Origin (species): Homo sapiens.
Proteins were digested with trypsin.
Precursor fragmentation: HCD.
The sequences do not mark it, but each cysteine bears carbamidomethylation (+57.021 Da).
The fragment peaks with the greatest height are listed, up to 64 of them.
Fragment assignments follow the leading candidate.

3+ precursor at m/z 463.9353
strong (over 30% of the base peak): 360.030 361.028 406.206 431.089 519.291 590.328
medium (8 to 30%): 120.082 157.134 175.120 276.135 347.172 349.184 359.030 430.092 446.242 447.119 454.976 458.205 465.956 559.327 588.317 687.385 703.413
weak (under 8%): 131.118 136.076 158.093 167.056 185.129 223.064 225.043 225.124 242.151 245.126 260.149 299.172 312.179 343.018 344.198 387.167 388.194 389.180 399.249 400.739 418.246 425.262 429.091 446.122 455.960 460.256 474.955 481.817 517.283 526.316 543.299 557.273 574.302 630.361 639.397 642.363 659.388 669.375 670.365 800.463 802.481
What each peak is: 120.08 imm. F; 157.13 int LA-CO; 158.09 y1-NH3; 175.12 y1; 185.13 int LA; 225.12 b2-NH3; 242.15 b2; 245.13 y2-NH3; 260.15 y5++; 276.14 int GFA; 299.17 b3; 347.17 int GFAA; 349.18 y3; 388.19 y4-H2O; 389.18 y4-NH3; 406.21 y4; 418.25 a4; 446.24 b4; 517.28 b5; 519.29 y5; 588.32 b6; 590.33 y6; 659.39 a7; 669.38 b7-H2O; 670.37 b7-NH3; 687.39 b7; 703.41 y7; 800.46 b8; 802.48 y8
Proposed peptides:
* LQGFAAVLAIGSSR [99%]
Mods: none
Molecular formula: C62H104N18O18
Calculated monoisotopic mass: 1388.7776 Da
Share of listed intensity explained: 51%
Protein match: E3 ubiquitin-protein ligase UBR4 (UBR4, Q5T4S7)
Protein positions: 1195-1208
Taxon: Homo sapiens
Precursor neutral mass: 1388.784 Da
Stretches of unproven order: L1-Q2